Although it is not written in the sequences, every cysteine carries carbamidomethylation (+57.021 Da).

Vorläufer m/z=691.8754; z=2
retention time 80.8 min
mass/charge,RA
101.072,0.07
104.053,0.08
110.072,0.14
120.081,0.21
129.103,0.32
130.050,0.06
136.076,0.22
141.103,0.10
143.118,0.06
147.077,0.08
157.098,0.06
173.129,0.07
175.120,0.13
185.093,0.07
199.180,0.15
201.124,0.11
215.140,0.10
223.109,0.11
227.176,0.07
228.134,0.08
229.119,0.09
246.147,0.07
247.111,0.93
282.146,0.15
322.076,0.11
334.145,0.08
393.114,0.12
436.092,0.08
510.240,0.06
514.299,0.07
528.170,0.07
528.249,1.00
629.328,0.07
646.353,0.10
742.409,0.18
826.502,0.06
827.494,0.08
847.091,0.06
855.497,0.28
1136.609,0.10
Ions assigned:
* 247.11 = y2
* 334.15 = y3
* 528.25 = y5
* 514.30 = b5
* 629.33 = b6
* 742.41 = b7
* 855.50 = b8
* 510.24 = y5-H2O
* 827.49 = a8
* 157.10 = int(PS-CO)
* 185.09 = int(PS)
* 199.18 = int(LL-CO)
* 201.12 = int(LD-CO)
* 227.18 = int(LL)
* 229.12 = int(LD)
* 282.15 = int(PPS)
* 104.05 = immonium M
Candidates, best first: {"SKNALDLLPPSPM": "90%"}
Calculated mass: 1381.7275 Da
Precursor mass error: +6.3 ppm
Matched intensity: 58%
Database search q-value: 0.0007
Observed mass: 1381.736 Da
Cleavage: one end was not made by the enzyme
Residues whose order the peaks leave open: S1-L5, P12-M13

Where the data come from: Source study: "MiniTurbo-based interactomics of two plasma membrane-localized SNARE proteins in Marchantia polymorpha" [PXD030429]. Origin (species): Marchantia polymorpha. The proteins were cleaved with trypsin. Recorded with HCD fragmentation (instrument: Q Exactive).